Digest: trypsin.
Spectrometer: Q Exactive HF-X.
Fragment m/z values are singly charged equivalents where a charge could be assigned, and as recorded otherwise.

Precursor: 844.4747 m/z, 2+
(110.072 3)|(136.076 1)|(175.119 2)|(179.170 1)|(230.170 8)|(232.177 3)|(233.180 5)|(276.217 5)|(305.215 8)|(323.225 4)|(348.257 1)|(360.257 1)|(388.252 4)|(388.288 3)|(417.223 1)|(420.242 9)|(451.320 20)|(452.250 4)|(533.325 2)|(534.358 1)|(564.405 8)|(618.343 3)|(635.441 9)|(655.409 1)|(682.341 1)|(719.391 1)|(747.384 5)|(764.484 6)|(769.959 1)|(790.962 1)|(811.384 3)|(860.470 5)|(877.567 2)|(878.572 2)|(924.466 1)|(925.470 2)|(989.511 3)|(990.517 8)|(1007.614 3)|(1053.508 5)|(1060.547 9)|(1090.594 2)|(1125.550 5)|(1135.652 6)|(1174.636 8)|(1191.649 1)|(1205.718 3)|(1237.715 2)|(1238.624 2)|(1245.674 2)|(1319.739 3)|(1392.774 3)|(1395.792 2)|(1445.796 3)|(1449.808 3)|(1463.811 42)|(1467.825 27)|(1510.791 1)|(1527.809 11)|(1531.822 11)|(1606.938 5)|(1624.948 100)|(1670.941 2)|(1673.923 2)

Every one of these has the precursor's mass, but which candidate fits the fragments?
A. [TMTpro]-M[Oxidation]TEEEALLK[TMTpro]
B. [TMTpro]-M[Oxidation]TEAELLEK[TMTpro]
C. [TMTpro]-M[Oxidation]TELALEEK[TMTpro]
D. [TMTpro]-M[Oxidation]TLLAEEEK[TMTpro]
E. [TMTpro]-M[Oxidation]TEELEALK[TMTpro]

E ([TMTpro]-M[Oxidation]TEELEALK[TMTpro]). Compare the matched b and y ions: 7 for A, 4 for B, 4 for C, 3 for D and 11 for E.

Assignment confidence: 0.99
Fragment matches:
305.215: intact tag
451.320: y1+
452.250: b1+
564.405: y2+
618.343: b3-CH4SO+
635.441: y3+
682.341: b3+
747.384: b4-CH4SO+
764.484: y4+
811.384: b4+
860.470: b5-CH4SO+
877.567: y5+
924.466: b5+
989.511: b6-CH4SO+
1053.508: b6+
1060.547: b7-CH4SO+
1135.652: y7+